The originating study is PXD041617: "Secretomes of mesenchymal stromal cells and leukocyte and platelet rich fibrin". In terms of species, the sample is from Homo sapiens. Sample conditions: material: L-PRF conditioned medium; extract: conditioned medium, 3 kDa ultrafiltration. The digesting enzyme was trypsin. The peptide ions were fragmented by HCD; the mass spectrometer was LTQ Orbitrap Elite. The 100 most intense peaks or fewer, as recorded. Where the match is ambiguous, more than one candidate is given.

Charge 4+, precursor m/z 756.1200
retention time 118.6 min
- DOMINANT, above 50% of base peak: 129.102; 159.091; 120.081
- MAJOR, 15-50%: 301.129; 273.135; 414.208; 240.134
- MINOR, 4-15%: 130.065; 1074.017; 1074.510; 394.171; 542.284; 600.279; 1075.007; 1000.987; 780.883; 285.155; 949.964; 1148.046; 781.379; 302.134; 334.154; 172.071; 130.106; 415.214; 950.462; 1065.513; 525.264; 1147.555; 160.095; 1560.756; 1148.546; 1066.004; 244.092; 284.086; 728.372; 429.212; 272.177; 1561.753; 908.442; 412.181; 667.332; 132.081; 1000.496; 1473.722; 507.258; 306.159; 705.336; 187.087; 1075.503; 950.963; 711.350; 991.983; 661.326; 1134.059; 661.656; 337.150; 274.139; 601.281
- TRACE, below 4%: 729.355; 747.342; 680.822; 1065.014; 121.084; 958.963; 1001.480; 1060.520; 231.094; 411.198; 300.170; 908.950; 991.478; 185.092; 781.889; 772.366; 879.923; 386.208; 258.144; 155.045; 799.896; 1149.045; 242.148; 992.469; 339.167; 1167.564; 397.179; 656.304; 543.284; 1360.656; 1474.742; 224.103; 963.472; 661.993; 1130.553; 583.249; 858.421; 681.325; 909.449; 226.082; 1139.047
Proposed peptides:
- NWIQYKEGFGHLSPTGTTEFWLGNE[-18.0106]K: leaning, 80%
- none of these: doubtful, 20%
Neutral mass: 3020.451 Da
Explained peaks: y1-18 129.102 | Imm-W 159.091 | Imm-F 120.081 | b2 301.129 | a2 273.135 | b3 414.208 | y2-18 240.134 | b19^2+ 1074.017 | b19^2+ isotope 1074.510 | y5 542.284 | b19^2+ 2nd isotope 1075.007 | b18-17^2+ 1000.987 | b13^2+ 780.883 | internal LGN 285.155 | b17-18^2+ 949.964 | b13^2+ isotope 781.379 | b2 isotope 302.134 | internal FW 334.154 | internal GN 172.071 | y1-18 isotope 130.106 | b3 isotope 415.214 | b17-18^2+ isotope 950.462 | b19-17^2+ 1065.513 | y5-17 525.264 | b20^2+ 1147.555 | Imm-W isotope 160.095 | b13 1560.756 | y6 728.372 | y4 429.212 | internal WI-28 272.177 | b13 isotope 1561.753 | b16^2+ 908.442 | y4-17 412.181 | b18-18^2+ 1000.496 | b12 1473.722 | internal FW-28 306.159 | b5 705.336 | b19^2+ 3rd isotope 1075.503 | b17-18^2+ 2nd isotope 950.963 | y6-17 711.350 | a2 isotope 274.139 | b11^2+ 680.822 | b19-18^2+ 1065.014 | Imm-F isotope 121.084 | b17^2+ 958.963 | b18-17^2+ isotope 1001.480 | y4-18 411.198 | internal WI 300.170 | b16^2+ isotope 908.950 | internal SP 185.092 | b13-17^2+ 772.366 | b15^2+ 879.923 | y2 258.144 | internal IQ 242.148 | b3-17 397.179 | y5 isotope 543.284 | b11 1360.656 | y7-17 858.421 | b11^2+ isotope 681.325 | b16^2+ 2nd isotope 909.449 | internal NE[-18.0106] 226.082